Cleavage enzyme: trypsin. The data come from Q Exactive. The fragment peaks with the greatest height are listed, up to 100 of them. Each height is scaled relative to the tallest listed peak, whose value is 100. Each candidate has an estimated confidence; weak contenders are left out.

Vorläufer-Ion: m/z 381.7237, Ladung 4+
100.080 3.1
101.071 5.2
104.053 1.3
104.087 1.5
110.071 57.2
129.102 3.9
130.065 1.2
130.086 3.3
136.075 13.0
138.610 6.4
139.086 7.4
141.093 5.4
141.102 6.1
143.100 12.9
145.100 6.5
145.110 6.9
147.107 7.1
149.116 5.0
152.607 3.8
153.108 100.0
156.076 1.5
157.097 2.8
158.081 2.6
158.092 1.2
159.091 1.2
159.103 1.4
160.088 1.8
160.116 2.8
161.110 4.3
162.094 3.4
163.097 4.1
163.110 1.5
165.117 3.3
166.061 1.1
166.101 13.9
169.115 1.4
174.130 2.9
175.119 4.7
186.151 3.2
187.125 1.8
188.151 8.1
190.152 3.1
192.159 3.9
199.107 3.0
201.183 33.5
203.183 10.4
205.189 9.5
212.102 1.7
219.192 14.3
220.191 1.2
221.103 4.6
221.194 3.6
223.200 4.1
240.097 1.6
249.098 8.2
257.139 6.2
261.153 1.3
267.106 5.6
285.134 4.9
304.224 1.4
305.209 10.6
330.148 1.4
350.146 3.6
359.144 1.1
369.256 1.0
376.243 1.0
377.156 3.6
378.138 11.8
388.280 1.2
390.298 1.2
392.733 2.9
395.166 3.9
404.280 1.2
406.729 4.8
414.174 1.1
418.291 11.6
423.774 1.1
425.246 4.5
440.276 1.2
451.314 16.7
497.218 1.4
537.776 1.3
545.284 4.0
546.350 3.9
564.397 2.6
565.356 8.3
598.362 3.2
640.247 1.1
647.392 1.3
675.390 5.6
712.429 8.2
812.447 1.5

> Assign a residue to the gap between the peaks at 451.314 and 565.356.
A difference of 114.042 is observed; it matches asparagine (N), residue mass 114.043.

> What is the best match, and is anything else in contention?
[iTRAQ8plex]-IQEHFNK[iTRAQ8plex]
Chance of being right: 99%
Other possibilities: none found

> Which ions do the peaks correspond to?
y1 +K[iTRAQ8plex] = 451.31 | y2 +N = 565.36 | y3 +F = 712.43 | y4²⁺ +H = 425.25 | b1 +[iTRAQ8plex]-I = 418.29 | b2 +Q = 546.35 | b3 +E = 675.39 | b4 +H = 812.45 | b4²⁺ = 406.73 | y6-NH3²⁺ = 545.28 | a1 = 390.30 | a3 = 647.39 | int. QEH-H2O = 377.16 | int. QEH = 395.17 | int. EHF = 414.17 | Imm-Q = 101.07 | Imm-H = 110.07 | whole tag = 305.21

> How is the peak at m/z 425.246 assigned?
For m/z 425.246, the assignment is y4²⁺: the last 4 residues (HFNK), charge 2+.